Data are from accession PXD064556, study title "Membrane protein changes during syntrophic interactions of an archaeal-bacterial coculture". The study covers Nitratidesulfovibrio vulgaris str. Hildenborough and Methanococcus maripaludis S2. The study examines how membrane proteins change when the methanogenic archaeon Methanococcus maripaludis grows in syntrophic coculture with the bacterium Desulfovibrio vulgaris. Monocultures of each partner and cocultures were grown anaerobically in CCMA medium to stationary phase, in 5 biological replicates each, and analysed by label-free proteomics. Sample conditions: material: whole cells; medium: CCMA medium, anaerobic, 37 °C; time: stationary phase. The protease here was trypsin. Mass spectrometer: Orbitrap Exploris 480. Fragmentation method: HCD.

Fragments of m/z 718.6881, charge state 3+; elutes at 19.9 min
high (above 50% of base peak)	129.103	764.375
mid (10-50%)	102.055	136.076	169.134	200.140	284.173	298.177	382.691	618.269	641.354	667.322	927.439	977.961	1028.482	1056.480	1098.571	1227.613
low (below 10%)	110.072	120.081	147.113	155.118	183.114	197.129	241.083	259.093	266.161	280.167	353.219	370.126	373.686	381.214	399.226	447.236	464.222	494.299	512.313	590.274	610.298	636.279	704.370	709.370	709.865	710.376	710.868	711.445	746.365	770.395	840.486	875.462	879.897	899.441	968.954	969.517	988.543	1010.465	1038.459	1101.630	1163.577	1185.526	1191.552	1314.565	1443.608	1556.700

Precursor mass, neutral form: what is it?
2153.042 Da, i.e. (m/z − 1.00728) × 3.

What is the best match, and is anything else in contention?
AKPVTTLEEEEYPGYYHK (secure, 99%)

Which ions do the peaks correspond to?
{"y6": 764.375, "y1-H2O": 129.103, "imm(Y)": 136.076, "y6++": 382.691, "y16++": 977.961, "b2": 200.140, "y7": 927.439, "b11": 1227.613, "imm(E)": 102.055, "y5": 667.322, "y2": 284.173, "int(PV-CO)": 169.134, "int(PVT)": 298.177, "y8": 1056.480, "int(PGYYH)": 618.269, "int(PVTTLE)": 641.354, "b10": 1098.571, "y11": 1443.608, "y9": 1185.526, "y10": 1314.565, "int(PV)": 197.129, "int(EE)": 259.093, "y7++": 464.222, "y3": 447.236, "b8": 840.486, "y1": 147.113, "y14++": 879.897, "int(PVTT)": 399.226, "imm(H)": 110.072, "int(PVTTL)": 512.313, "y16-H2O++": 968.954, "y2-H2O": 266.161, "int(EE-H2O)": 241.083, "y4": 610.298, "b7": 711.445, "b3-NH3": 280.167, "y12": 1556.700, "b2-NH3": 183.114}

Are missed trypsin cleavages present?
None present.

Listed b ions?
b2, b7, b8, b10 and b11.